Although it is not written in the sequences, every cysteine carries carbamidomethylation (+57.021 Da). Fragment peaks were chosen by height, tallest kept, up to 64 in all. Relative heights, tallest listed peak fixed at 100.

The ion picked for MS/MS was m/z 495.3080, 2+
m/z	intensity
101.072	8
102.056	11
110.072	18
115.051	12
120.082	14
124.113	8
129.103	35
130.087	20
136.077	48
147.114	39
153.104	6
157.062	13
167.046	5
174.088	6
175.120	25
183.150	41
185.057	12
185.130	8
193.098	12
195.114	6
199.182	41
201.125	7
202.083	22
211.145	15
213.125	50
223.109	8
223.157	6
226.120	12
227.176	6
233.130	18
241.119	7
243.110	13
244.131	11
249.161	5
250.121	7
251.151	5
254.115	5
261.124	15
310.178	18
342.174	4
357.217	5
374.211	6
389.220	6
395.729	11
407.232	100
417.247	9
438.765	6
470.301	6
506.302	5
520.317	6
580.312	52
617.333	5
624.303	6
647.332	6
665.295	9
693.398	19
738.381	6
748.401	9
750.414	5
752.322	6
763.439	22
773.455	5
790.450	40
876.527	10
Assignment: IIDKIPYK (confident)
Modifications: none; Precursor mass error: +5.8 ppm; Intensity explained: 38%; Bonds covered: 6 of 7; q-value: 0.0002; Source protein: Uncharacterized protein (CAALFM_C202310WA, A0A1D8PGJ9); Observed mass: 988.601 Da; Order not fixed by the main ion series: D3-K4
Interpreted peaks: y3 at 407.23, Imm-Y at 136.08, a2 at 199.18, y1 at 147.11, y1-H2O at 129.10, y6 at 763.44, y1-NH3 at 130.09, y2 at 310.18, y7 at 876.53, y4 at 520.32, b2 at 227.18, internal IPY at 374.21, y3-H2O at 389.22, y7(2+) at 438.77, b4 at 470.30, internal IDK at 357.22
Probable co-eluting peptide: SNPIYIER, charge 2, m/z 496.27; its peaks: y1 at 175.12, b2 at 202.08, y3 at 417.25, y4 at 580.31, y5 at 693.40, y6 at 790.45

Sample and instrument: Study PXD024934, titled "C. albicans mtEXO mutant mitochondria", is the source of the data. Sampled organism(s): Candida albicans. The sample: material: isolated mitochondria; extract: FASP trypsin digest. The peptides result from digestion with trypsin. Acquired on LTQ Orbitrap Elite with HCD.